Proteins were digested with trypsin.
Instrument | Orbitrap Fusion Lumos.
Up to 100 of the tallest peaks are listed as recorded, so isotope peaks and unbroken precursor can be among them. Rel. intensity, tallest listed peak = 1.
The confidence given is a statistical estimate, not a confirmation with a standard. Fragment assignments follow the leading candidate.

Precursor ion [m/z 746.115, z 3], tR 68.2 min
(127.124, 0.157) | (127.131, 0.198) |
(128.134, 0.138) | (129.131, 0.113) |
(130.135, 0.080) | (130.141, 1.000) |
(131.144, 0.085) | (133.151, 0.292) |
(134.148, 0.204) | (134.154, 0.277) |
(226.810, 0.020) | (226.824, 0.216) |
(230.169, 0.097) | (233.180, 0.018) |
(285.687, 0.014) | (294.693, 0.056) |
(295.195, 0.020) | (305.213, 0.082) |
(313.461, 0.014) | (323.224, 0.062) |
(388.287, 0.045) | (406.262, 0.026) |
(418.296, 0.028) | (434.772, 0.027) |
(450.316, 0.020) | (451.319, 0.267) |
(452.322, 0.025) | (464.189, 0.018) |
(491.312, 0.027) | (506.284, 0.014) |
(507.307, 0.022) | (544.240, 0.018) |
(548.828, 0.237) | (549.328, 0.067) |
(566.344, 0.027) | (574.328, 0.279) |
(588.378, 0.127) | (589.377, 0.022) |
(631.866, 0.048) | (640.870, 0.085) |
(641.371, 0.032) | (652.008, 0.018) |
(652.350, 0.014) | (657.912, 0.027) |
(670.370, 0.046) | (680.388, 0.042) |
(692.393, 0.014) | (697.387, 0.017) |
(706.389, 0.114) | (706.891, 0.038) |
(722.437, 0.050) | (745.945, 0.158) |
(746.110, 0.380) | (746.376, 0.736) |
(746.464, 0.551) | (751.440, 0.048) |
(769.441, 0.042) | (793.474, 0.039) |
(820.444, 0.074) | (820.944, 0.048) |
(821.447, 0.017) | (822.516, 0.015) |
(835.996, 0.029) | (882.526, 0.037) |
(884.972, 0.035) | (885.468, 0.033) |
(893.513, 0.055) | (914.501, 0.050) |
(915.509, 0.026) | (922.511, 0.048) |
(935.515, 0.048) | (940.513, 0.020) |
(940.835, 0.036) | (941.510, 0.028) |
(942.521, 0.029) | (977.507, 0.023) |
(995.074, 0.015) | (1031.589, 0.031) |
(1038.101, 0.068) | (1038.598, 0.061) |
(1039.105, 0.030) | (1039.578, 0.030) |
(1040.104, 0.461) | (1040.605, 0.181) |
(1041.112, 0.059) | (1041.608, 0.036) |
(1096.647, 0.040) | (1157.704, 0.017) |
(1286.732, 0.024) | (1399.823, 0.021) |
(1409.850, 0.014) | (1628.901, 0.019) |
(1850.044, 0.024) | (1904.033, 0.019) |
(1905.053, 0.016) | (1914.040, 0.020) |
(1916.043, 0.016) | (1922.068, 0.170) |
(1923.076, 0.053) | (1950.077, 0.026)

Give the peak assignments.
mz,ion
127.124,reporter
127.131,reporter
128.134,reporter
129.131,reporter
130.135,reporter
130.141,reporter
131.144,reporter
133.151,reporter
134.148,reporter
134.154,reporter
305.213,cleaved tag
406.262,b1
451.319,y1
452.322,y1 M+1
507.307,b2
566.344,y2
657.912,b6(2+)
670.370,b3
680.388,y3
722.437,b7(2+)
746.110,prec(3+)
751.440,b4-18
769.441,b4
793.474,y4
835.996,b9(2+)
882.526,b5
893.513,b10(2+)
922.511,y5

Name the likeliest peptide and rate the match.
(tmtpro)-TTYVIK(tmtpro)ELNDK(tmtpro) (prob. 99%)

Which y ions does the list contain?
y1, y2, y3, y4 and y5.

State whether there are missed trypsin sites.
1 in total, after K6.

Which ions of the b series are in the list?
b1, b2, b3, b4, b5, b6, b7, b9 and b10.